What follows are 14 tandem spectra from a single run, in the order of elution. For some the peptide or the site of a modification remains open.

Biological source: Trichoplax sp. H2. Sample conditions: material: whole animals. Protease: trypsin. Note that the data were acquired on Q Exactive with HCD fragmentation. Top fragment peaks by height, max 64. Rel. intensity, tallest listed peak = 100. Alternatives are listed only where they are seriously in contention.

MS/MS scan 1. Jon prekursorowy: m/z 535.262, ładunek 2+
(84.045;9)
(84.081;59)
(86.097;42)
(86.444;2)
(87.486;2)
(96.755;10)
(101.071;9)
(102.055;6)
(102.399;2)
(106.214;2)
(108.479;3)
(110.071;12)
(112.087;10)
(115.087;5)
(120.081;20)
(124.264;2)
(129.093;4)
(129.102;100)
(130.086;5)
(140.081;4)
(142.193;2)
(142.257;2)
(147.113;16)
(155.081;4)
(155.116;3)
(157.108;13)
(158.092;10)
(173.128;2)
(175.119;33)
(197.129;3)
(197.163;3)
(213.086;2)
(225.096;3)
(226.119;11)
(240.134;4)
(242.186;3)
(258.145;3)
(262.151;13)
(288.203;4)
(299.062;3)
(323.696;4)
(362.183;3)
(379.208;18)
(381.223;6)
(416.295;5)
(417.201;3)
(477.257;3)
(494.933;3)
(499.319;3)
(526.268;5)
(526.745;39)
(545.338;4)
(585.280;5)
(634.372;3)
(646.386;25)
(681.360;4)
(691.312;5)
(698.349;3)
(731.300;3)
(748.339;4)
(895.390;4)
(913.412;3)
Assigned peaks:
| m/z | ion |
|---|---|
| 175.119 | y1 +R |
| 379.208 | y3 +GF |
| 913.412 | y8 |
| 691.312 | b6 |
| 748.339 | b7 +G |
| 895.390 | b8 +F |
| 157.108 | y1-18 |
| 158.092 | y1-17 |
| 362.183 | y3-17 |
| 731.300 | b7-17 |
| 526.745 | precursor-17^2+ |
| 84.045 | immonium E-18 |
| 101.071 | immonium Q |
| 102.055 | immonium E |
| 112.087 | immonium R-17 |
| 120.081 | immonium F |
Assignment: RQGYGEGFR [55%]

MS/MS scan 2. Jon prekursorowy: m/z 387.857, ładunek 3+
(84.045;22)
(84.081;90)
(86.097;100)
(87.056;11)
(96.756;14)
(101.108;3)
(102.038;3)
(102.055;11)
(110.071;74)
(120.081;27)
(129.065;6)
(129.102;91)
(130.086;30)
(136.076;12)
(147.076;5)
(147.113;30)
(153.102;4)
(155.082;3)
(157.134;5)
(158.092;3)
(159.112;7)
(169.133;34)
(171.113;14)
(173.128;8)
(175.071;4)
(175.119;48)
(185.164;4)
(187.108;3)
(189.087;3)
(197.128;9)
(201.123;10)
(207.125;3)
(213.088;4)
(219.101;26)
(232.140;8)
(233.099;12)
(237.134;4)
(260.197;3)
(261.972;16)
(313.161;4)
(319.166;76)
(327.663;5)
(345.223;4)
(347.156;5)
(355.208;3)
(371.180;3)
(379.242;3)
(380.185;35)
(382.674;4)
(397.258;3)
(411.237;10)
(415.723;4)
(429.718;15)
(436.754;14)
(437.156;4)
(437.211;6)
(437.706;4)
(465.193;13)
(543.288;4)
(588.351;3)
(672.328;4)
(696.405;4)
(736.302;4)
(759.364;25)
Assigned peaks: none
Assignment: none found

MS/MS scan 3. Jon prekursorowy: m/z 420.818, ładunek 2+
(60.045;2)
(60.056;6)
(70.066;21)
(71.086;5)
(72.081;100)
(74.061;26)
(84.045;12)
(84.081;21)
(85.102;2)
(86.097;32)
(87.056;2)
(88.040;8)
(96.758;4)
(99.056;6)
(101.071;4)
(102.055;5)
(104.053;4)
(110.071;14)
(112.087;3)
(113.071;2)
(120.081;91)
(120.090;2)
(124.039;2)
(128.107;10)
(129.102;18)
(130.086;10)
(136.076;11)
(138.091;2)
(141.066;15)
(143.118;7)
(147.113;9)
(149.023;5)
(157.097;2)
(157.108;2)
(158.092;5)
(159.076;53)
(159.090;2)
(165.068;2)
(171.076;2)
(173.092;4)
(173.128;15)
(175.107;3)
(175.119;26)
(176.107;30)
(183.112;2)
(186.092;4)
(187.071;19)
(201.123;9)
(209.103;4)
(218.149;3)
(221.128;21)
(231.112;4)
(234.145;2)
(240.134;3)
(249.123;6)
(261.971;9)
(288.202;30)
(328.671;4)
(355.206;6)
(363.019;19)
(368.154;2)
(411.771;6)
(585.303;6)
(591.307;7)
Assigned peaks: none
Assignment: unidentified

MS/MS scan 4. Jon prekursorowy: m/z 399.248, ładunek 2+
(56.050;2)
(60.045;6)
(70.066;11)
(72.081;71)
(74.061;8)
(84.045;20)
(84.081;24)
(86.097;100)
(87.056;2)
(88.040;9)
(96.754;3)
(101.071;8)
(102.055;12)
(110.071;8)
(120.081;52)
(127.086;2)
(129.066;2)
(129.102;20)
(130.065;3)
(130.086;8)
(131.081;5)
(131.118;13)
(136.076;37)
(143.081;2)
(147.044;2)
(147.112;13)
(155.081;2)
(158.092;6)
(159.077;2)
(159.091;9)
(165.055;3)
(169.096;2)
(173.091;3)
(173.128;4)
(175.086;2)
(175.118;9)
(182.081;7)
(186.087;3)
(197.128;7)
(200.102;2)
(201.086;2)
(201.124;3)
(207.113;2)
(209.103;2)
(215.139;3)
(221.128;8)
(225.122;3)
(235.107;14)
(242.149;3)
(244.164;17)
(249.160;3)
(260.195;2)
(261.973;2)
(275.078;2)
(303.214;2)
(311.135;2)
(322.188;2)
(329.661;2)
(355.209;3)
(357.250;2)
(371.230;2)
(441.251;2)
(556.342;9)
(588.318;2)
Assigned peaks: none
Assignment: no peptide assigned

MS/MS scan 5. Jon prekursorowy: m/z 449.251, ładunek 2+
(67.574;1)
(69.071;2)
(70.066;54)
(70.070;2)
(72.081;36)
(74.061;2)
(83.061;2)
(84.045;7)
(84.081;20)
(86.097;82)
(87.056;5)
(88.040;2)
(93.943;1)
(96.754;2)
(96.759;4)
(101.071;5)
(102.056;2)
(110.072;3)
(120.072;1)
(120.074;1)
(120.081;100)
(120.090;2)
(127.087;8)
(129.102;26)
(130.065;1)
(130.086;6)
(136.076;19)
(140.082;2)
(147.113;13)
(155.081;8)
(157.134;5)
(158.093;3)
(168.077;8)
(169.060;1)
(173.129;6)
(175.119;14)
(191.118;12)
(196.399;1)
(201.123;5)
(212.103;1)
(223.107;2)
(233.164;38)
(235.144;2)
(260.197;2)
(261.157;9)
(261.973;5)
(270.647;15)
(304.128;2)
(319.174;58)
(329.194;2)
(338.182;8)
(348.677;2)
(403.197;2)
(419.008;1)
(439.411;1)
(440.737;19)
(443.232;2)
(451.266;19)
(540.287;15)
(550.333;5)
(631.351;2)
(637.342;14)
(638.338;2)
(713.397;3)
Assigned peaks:
| m/z | ion |
|---|---|
| 175.119 | y1 +R |
| 329.194 | y3 +PG |
| 443.232 | y4 +N |
| 540.287 | y5 +P |
| 270.647 | y5^2+ |
| 637.342 | y6 +P |
| 319.174 | y6^2+ |
| 261.157 | b2 +FL |
| 158.093 | y1-17 |
| 233.164 | a2 |
| 440.737 | precursor-17^2+ |
| 127.087 | int(PG-28) |
| 155.081 | int(PG) |
| 212.103 | int(PN) |
| 70.066 | immonium P |
| 86.097 | immonium L/I |
| 87.056 | immonium N |
| 120.081 | immonium F |
Assignment: FLPPNPGR [65%]

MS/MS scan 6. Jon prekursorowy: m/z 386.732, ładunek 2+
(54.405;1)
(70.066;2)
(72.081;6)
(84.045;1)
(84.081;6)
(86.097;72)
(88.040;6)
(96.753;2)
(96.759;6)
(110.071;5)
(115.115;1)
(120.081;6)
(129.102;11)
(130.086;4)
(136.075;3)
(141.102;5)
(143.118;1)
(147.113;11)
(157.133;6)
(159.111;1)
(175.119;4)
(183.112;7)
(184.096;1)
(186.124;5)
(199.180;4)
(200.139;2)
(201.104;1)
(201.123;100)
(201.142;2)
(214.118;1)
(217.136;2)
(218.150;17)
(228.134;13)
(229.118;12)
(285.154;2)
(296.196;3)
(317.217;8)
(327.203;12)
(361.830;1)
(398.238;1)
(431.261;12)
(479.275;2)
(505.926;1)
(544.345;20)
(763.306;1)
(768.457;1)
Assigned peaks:
| m/z | ion |
|---|---|
| 147.113 | y1 +K |
| 218.150 | y2 +A |
| 317.217 | y3 +V |
| 431.261 | y4 +N |
| 544.345 | y5 +I |
| 229.118 | b2 +DL |
| 129.102 | y1-18 |
| 130.086 | y1-17 |
| 200.139 | y2-18 |
| 88.040 | a1 |
| 201.123 | a2 |
| 186.124 | int(NV-28) |
| 214.118 | int(NV) |
| 228.134 | int(IN) |
| 285.154 | int(NVA) |
| 327.203 | int(INV) |
| 398.238 | int(INVA) |
| 72.081 | immonium V |
| 84.081 | immonium K-17 |
| 86.097 | immonium L/I |
Assignment: DLINVAK [85%]
Intensity explained: 82% | Bonds covered: 5 of 6 | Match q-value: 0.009

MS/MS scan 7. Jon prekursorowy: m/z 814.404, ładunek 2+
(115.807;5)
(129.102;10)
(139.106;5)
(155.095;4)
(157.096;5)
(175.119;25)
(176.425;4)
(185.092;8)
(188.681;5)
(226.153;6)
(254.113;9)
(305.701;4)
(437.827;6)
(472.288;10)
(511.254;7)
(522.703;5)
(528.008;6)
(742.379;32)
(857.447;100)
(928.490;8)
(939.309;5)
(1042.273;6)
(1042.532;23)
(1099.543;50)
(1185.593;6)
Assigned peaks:
| m/z | ion |
|---|---|
| 175.119 | y1 +R |
| 472.288 | y4 +PLS |
| 857.447 | y8 |
| 928.490 | y9 +A |
| 1042.532 | y10 +N |
| 1099.543 | y11 +G |
| 742.379 | y15^2+ |
| 511.254 | b6-18 |
| 157.096 | int(SP-28) |
| 185.092 | int(SP) |
Assignment: GSPSSIGNAPSSNPLSR [90%]
Intensity explained: 76% | Bonds covered: 7 of 16 | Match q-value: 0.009

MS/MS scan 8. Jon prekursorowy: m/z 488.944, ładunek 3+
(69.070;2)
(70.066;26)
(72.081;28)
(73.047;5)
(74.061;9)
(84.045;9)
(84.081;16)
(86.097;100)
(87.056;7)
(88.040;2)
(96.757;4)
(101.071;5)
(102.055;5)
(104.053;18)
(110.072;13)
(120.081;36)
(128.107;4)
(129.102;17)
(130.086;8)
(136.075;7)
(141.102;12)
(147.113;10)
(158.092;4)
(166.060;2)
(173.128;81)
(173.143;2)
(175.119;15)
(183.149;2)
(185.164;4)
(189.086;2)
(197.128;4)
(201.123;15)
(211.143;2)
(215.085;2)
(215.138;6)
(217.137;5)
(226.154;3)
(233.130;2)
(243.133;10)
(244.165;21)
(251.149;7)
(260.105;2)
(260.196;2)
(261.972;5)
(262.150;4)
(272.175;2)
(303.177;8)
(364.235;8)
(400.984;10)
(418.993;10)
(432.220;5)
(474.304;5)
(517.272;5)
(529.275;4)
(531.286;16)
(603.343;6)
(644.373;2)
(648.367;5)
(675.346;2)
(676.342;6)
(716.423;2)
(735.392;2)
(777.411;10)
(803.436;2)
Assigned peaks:
| m/z | ion |
|---|---|
| 175.119 | y1 +R |
| 303.177 | y2 +Q |
| 432.220 | y3 +E |
| 531.286 | y4 +V |
| 644.373 | y5 +I |
| 251.149 | b2 +IH |
| 364.235 | b3 +L |
| 158.092 | y1-17 |
| 803.436 | b8-18 |
| 70.066 | immonium P |
| 72.081 | immonium V |
| 74.061 | immonium T |
| 84.045 | immonium E-18 |
| 86.097 | immonium L/I |
| 101.071 | immonium Q |
| 102.055 | immonium E |
| 110.072 | immonium H |
Assignment: IHLPTTASIVEQR [90%]
Intensity explained: 40% | Bonds covered: 7 of 12 | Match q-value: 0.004

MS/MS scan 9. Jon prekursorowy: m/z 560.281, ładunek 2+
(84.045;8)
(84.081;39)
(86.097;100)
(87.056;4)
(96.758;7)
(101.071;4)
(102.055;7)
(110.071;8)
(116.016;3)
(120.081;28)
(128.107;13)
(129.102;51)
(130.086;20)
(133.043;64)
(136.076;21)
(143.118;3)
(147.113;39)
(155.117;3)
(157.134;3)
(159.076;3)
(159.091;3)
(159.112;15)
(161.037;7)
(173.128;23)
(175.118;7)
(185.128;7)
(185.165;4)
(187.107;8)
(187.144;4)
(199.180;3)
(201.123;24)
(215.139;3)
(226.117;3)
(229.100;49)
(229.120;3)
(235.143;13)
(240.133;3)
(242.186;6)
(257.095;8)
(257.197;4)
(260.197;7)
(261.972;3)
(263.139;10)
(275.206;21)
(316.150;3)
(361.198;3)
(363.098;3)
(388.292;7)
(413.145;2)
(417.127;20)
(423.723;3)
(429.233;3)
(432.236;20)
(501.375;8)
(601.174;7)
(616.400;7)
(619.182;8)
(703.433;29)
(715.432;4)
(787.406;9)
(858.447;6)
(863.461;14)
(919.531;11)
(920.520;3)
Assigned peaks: none
Assignment: no confident match

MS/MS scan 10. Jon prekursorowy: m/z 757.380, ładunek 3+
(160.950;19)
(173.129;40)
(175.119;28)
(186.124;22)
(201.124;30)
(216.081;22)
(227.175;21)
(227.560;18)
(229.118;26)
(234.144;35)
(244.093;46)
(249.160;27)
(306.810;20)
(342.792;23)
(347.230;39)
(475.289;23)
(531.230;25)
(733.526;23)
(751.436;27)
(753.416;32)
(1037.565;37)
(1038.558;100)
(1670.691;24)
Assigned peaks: none
Assignment: no peptide assigned

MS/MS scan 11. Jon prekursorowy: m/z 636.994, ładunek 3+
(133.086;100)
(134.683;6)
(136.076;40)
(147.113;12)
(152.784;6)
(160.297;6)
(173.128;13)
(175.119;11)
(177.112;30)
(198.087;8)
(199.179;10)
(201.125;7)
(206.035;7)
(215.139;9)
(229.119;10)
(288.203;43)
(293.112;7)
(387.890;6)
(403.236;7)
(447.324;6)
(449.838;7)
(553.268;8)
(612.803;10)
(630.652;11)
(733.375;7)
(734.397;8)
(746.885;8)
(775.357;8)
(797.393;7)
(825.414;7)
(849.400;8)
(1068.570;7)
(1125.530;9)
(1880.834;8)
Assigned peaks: none
Assignment: no reliable match

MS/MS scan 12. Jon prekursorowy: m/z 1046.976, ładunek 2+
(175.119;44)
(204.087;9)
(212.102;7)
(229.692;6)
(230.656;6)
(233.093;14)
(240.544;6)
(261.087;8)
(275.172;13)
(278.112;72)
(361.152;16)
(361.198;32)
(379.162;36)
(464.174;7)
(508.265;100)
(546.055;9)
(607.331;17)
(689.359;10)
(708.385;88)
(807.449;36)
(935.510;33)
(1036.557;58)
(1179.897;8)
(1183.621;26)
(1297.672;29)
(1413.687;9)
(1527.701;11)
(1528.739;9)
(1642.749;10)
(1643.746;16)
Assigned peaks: none
Assignment: not identified

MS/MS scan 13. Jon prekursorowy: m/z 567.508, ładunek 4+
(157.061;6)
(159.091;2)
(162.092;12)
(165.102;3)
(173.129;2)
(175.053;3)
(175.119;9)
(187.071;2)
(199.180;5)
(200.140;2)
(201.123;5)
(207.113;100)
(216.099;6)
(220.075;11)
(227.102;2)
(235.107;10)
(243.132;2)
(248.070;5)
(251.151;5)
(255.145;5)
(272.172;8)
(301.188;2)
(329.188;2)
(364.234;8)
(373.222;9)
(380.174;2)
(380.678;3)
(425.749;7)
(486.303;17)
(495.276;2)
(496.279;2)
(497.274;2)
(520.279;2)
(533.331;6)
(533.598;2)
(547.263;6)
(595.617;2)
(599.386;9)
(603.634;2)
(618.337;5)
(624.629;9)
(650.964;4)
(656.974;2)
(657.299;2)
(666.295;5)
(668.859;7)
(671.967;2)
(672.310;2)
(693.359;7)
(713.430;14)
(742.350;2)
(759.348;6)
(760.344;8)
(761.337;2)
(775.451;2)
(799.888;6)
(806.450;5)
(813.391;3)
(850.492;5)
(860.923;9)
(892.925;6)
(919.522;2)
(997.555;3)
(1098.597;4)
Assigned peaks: none
Assignment: unknown

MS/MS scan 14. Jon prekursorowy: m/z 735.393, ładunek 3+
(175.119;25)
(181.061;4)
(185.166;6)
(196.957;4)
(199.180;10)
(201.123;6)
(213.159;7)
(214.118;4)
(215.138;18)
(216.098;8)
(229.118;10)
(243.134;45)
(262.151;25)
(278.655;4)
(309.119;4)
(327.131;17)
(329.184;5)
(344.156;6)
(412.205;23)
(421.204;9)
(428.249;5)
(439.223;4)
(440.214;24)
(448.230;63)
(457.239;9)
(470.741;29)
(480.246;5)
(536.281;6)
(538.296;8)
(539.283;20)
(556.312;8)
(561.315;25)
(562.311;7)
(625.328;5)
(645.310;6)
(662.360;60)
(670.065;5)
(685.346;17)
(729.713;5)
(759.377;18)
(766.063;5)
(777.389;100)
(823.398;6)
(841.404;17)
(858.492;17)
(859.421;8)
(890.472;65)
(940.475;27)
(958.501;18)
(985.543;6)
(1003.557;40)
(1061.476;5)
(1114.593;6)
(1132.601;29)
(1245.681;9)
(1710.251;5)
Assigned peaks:
| m/z | ion |
|---|---|
| 175.119 | y1 +R |
| 262.151 | y2 +S |
| 448.230 | y3 +W |
| 561.315 | y4 +L |
| 662.360 | y5 +T |
| 777.389 | y6 +D |
| 890.472 | y7 +I |
| 1003.557 | y8 +L |
| 1132.601 | y9 +E |
| 1245.681 | y10 +L |
| 216.098 | b2 +QS |
| 344.156 | b3 +Q |
| 457.239 | b4 +L |
| 556.312 | b5 +V |
| 685.346 | b6 +E |
| 859.421 | b8 +SS |
| 759.377 | y6-18 |
| 985.543 | y8-18 |
| 1114.593 | y9-18 |
| 327.131 | b3-17 |
| 440.214 | b4-17 |
| 538.296 | b5-18 |
| 539.283 | b5-17 |
| 841.404 | b8-18 |
| 940.475 | b9-18 |
| 185.166 | int(LV-28) |
| 201.123 | int(VE-28) |
| 213.159 | int(LV) |
| 215.138 | int(TL) |
| 229.118 | int(VE) |
| 243.134 | int(LE) |
| 329.184 | int(SQL) |
| 428.249 | int(SQLV) |
Assignment: QSQLVESSVLELIDTLWSR as its M+1 isotope [90%]
Intensity explained: 79% | Bonds covered: 16 of 18